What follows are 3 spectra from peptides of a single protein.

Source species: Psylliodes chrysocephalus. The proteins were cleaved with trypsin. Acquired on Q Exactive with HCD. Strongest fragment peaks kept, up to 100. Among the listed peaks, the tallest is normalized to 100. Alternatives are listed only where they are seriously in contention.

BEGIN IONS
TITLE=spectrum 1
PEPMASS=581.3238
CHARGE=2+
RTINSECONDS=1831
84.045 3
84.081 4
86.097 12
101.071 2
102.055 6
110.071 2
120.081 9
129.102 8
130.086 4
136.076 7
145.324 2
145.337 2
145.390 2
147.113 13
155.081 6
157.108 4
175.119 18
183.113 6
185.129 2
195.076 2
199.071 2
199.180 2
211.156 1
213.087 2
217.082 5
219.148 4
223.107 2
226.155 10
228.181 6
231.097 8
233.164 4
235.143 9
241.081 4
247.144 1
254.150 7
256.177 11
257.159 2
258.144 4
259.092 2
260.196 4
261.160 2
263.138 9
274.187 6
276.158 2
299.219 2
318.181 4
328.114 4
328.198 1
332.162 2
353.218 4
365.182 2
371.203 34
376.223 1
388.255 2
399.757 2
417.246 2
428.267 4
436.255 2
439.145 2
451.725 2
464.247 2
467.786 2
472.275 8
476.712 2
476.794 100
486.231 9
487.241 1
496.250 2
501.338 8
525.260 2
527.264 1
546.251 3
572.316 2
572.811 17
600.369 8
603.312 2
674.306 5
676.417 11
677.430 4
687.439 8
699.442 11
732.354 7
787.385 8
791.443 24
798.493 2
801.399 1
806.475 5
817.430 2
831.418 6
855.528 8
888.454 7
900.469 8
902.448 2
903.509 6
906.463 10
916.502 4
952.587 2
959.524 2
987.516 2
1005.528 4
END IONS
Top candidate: RVN(deam)DFALAVR, secure, 99%
Fragment assignments: 86.10 Imm-L/I | 120.08 Imm-F | 157.11 y1-H2O | 175.12 y1 | 228.18 a2 | 256.18 b2 | 257.16 y2-NH3 | 274.19 y2 | 328.20 y3-NH3 | 371.20 b3 | 486.23 b4 | 572.32 parent-H2O^2 | 572.81 parent-NH3^2 | 676.42 y6 | 791.44 y7 | 817.43 b7 | 888.45 b8 | 906.46 y8 | 959.52 a9 | 987.52 b9 | 1005.53 y9

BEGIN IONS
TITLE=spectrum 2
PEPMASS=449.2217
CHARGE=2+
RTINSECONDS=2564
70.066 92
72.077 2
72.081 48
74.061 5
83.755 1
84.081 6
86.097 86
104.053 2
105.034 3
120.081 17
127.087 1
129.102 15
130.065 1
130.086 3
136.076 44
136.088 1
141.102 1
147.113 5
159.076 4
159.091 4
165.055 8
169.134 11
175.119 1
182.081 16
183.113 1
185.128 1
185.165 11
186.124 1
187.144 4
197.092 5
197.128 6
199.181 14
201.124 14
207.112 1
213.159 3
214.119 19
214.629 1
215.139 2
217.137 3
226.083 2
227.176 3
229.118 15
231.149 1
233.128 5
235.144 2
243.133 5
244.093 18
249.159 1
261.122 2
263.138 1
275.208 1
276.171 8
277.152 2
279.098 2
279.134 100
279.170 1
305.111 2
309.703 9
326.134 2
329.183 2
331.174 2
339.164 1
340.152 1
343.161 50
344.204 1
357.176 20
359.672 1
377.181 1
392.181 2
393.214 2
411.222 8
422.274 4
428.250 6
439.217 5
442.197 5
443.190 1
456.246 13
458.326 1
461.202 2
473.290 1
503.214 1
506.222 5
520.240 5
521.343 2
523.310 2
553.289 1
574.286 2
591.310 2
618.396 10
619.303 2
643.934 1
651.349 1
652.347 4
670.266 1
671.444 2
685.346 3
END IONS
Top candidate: VNEIYPY, probable, 90%
Fragment assignments: 70.07 Imm-P | 72.08 Imm-V | 86.10 Imm-L/I | 136.08 Imm-Y | 182.08 y1 | 186.12 a2 | 197.09 b2-NH3 | 214.12 b2 | 215.14 int(EI-CO) | 226.08 int(NE-H2O) | 243.13 int(EI) | 244.09 int(NE) | 249.16 int(IY-CO) | 261.12 y2-H2O | 277.15 int(IY) | 279.13 y2 | 326.13 b3-NH3 | 339.16 int(NEI-H2O) | 343.16 b3 | 357.18 int(NEI) | 428.25 a4 | 439.22 b4-NH3 | 442.20 y3 | 456.25 b4 | 520.24 int(NEIY) | 591.31 a5 | 619.30 b5

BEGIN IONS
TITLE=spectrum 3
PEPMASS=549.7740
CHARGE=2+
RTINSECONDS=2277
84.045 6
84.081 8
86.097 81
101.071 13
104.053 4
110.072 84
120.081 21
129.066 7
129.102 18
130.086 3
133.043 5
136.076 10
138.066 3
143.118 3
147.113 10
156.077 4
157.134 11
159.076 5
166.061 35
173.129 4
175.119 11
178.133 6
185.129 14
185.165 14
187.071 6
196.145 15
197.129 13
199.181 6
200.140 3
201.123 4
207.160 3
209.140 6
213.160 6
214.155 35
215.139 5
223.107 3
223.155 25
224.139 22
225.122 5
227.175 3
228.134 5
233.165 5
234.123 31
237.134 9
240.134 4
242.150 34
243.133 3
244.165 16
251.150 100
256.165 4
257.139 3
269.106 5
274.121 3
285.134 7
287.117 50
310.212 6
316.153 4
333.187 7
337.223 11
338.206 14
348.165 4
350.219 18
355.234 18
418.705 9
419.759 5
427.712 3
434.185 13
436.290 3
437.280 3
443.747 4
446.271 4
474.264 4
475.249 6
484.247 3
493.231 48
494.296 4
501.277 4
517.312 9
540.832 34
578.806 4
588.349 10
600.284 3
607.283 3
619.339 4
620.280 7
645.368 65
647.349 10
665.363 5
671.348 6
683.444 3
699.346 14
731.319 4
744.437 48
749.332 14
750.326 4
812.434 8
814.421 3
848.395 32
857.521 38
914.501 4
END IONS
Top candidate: LHVESVFHM, secure, 99%
Fragment assignments: 84.05 Imm-E-H2O | 86.10 Imm-L/I | 104.05 Imm-M | 110.07 Imm-H | 120.08 Imm-F | 209.14 int(HV-CO) | 223.16 a2 | 237.13 int(HV) | 240.13 b4^2 | 251.15 b2 | 257.14 int(FH-CO) | 269.11 y2-H2O | 285.13 int(FH) | 287.12 y2 | 316.15 int(VES) | 333.19 b6^2 | 350.22 b3 | 434.19 y3 | 475.25 b8^2 | 493.23 y8^2 | 620.28 y5 | 647.35 b6-H2O | 665.36 b6 | 731.32 y6-H2O | 749.33 y6 | 812.43 b7 | 848.40 y7

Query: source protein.
Cytochrome c oxidase subunit 5A, mitochondrial (PSYICH_LOCUS12015, A0A9P0GJI6).

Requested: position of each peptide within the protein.
RVNDFALAVR (88-97), VNEIYPY (110-116), LHVESVFHM (143-151).

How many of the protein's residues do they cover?
17% (26 of 151 residues).